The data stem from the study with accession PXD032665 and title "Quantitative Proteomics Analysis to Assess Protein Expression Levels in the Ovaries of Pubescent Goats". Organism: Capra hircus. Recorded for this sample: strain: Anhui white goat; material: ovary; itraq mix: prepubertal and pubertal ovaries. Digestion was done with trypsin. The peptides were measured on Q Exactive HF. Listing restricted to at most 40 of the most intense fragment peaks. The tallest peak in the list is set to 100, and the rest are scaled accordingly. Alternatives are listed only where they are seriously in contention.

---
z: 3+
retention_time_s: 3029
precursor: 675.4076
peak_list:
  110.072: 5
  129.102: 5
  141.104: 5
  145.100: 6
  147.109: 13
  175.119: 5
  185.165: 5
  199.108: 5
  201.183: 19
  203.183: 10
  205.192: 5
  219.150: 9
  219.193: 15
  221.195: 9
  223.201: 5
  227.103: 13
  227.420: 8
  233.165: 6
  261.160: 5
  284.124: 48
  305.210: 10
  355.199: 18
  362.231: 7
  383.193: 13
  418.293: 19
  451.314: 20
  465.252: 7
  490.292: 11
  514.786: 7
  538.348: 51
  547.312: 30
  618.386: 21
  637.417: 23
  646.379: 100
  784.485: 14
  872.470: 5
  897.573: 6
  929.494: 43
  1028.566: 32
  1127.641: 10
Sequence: [iTRAQ8plex]-GQGVPEGVVLFVSK[iTRAQ8plex]
ID confidence: 90%
PTMs: an iTRAQ 8-plex tag on the N-terminus and an iTRAQ 8-plex tag on K14 | Calculated mass: 2023.1927 Da | Intensity explained: 72%
Peak labels:
| m/z | ion |
|---|---|
| 199.108 | internal-PE-CO |
| 227.103 | internal-PE |
| 261.160 | y2-NH3++ |
| 284.124 | internal-PEG |
| 305.210 | cleaved tag |
| 362.231 | b1+ |
| 383.193 | internal-GVPE |
| 451.314 | y1+ |
| 490.292 | b2+ |
| 538.348 | y2+ |
| 547.312 | b3+ |
| 618.386 | a4+ |
| 637.417 | y3+ |
| 646.379 | b4+ |
| 784.485 | y4+ |
| 872.470 | b6+ |
| 897.573 | y5+ |
| 929.494 | b7+ |
| 1028.566 | b8+ |
| 1127.641 | b9+ |